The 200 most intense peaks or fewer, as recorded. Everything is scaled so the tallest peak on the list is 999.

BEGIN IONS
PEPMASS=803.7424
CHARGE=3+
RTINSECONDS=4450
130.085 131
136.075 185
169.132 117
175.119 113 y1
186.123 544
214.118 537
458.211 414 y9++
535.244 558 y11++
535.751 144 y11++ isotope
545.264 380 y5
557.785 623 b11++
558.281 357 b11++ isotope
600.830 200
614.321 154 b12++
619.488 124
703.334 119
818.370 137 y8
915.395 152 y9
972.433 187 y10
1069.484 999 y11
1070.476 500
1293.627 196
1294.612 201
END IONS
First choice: LDGVLHGDHLGLIPGPGSEPGESR
Estimated confidence: more likely than not
Alternative assignments: LDGVLHGDHLGLLPGPGSEPGESR (less likely)
Precursor neutral mass: 2408.205 Da

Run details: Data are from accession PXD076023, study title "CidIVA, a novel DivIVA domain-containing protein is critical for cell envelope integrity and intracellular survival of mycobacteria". The digestion used trypsin. The instrument in this experiment was orbitrap; ions were fragmented by HCD.